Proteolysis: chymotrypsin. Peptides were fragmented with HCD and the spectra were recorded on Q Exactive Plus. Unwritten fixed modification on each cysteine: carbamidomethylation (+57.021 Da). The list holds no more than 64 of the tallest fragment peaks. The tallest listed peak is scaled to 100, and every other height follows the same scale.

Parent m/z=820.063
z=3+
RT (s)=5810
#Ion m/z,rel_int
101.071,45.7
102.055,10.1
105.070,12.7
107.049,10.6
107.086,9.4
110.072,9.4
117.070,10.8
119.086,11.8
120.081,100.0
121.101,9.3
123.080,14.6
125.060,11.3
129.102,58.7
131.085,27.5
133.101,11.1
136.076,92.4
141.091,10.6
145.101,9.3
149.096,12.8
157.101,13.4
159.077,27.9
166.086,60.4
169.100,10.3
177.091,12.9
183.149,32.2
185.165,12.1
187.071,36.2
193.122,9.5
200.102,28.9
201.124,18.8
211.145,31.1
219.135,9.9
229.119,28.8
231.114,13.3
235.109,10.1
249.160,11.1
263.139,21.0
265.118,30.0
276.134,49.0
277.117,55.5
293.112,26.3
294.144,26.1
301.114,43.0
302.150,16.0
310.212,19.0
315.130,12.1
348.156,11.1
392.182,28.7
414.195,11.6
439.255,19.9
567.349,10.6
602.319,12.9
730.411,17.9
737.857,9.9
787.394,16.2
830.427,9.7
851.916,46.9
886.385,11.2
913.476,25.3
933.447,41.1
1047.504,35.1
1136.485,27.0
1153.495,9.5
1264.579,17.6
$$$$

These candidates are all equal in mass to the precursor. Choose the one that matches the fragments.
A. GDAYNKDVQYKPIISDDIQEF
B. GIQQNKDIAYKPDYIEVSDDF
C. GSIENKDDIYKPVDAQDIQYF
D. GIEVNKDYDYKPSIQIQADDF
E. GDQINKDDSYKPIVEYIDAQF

The answer is GDQINKDDSYKPIVEYIDAQF, option E. b and y ions matched in the spectrum: 1 for A, 1 for B, 1 for C, 2 for D and 12 for E.

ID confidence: very strong
Ions assigned:
ion	m/z
immonium F	120.081
immonium Y	136.076
y(1)	166.086
y(2)-17	277.117
y(2)-18	276.134
b(15)^2	851.916
immonium Q	101.071
b(3)	301.114
b(16)^2	933.447
internal-DA	187.071
b(18)^2	1047.504
internal-PI-28	183.149
internal-PI	211.145
internal-EY-28	265.118
internal-AQ	200.102
internal-VE	229.119
internal-VEY	392.182
internal-DA-28	159.077
b(10)	1136.485
internal-EY	293.112
y(2)	294.144
internal-PIVE	439.255
internal-PIV	310.212
internal-VE-28	201.124
b(11)	1264.579
b(14)^2	787.394
internal-PIVEY	602.319
internal-DAQ	315.130
b(4)	414.195
b(8)	886.385
y(3)-17	348.156
immonium E	102.055
b(13)^2	737.857